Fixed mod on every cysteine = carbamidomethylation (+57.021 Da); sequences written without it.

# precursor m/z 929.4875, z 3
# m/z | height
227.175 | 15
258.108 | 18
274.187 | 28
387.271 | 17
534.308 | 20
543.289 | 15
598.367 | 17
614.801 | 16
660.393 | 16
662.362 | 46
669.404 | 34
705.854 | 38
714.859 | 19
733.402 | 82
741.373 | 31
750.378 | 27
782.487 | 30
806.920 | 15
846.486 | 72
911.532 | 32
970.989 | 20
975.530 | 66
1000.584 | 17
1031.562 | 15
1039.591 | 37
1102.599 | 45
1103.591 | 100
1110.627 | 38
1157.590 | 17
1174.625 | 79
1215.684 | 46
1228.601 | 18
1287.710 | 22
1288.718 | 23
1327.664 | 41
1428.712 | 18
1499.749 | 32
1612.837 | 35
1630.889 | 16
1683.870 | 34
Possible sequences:
- AEGPAFEALRDAVTALAQELAQM(ox)IVR - confident, 99%
Formula: C121H200N34O39S; Monoisotopic mass: 2785.4433 Da; Precursor mass error: -0.9 ppm; Organism: Cupriavidus necator; Residues the ladder does not order: A1-G3, P4-A12, V25-R26
Fragment assignments:
* 258.108 = b3
* 274.187 = y2
* 387.271 = y3
* 534.308 = y4
* 543.289 = y9-18^2
* 598.367 = y5-64
* 614.801 = b12^2
* 662.362 = y5
* 669.404 = y6-64
* 705.854 = b14-18^2
* 714.859 = b14^2
* 733.402 = y6
* 741.373 = b15-18^2
* 750.378 = b15^2
* 782.487 = y7-64
* 806.920 = b16^2
* 846.486 = y7
* 911.532 = y8-64
* 970.989 = b19^2
* 975.530 = y8
* 1039.591 = y9-64
* 1103.591 = y9
* 1110.627 = y10-64
* 1157.590 = y10-17
* 1174.625 = y10
* 1228.601 = b12
* 1287.710 = y11
* 1288.718 = y11 iso1
* 1327.664 = b13
* 1428.712 = b14
* 1499.749 = b15
* 1612.837 = b16
* 1683.870 = b17

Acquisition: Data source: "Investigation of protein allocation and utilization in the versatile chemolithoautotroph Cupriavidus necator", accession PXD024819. Taxonomy: Cupriavidus necator H16. The sample: strain: H16 (DSM 428); genome: GCA_000009285.2; material: whole cells; setting: chemostat steady state; medium: minimal medium, ammonium limitation (fructose carbon source); dilution rate: 0.20 per hour. Digestion of the proteins employed trypsin. How were the spectra acquired? On Q Exactive HF, using HCD.